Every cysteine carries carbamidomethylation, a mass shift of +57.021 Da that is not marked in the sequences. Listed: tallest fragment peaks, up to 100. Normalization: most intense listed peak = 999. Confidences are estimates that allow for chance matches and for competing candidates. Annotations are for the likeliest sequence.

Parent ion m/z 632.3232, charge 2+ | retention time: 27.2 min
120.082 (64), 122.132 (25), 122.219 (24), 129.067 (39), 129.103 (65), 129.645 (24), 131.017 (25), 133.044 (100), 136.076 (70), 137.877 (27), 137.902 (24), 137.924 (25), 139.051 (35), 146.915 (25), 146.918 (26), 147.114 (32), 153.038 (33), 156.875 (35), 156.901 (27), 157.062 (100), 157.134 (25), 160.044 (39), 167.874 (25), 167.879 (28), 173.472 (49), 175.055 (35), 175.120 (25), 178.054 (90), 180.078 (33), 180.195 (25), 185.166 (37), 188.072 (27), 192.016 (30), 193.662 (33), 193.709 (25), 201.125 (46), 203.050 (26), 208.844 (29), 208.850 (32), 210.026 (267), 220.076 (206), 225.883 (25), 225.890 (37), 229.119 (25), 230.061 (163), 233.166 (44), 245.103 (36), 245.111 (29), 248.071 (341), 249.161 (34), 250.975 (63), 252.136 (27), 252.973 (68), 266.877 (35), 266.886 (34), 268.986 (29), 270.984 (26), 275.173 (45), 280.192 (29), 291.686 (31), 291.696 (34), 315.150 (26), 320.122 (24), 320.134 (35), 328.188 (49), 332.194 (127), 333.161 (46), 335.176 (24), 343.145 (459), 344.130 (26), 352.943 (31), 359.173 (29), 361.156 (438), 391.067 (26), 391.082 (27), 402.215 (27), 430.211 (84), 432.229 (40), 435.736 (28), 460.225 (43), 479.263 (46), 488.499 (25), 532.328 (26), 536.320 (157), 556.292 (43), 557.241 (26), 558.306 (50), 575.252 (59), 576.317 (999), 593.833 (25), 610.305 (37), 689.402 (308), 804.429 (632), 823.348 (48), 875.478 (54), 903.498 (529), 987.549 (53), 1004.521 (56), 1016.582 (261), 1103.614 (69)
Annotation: 120.082 Imm-F | 129.067 int(GA) | 129.103 y1-18 | 133.044 a1 | 147.114 y1 | 201.125 y2-17 | 220.076 a2 | 229.119 int(DI) | 230.061 b2-18 | 248.071 b2 | 275.173 y3 | 328.188 int(LVD) | 332.194 y4 | 333.161 a3 | 343.145 b3-18 | 359.173 int(PFGG) | 361.156 b3 | 430.211 int(PFGGA) | 432.229 a4 | 460.225 b4 | 479.263 y5 | 557.241 b5-18 | 575.252 b5 | 576.317 y6 | 689.402 y7 | 804.429 y8 | 903.498 y9 | 1016.582 y10 | 1103.614 y11
Sequences that fit: {"CSLVDIPFGGAK": "99%"}
Formula: C56H90N14O17S
Matched intensity: 65%
Cleavages seen: 10 of 11
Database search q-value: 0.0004
Protein's organism: Kuenenia stuttgartiensis
Measured neutral mass: 1262.632 Da

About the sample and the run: Organism of origin: Candidatus Kuenenia stuttgartensis. Cell extract of the anammox bacterium Kuenenia stuttgartiensis strain CSTR1 was separated by size exclusion chromatography into 0.5 mL fractions. Each fraction and the crude extract were analysed by shotgun proteomics to map protein elution profiles. Conditions of this sample: run type: fraction series; strain: CSTR1; material: cell extract; extract: size exclusion fraction F4 (0.5 mL); fraction: F4. Protease for the digest: trypsin. Instrument and fragmentation method: Orbitrap Fusion, HCD.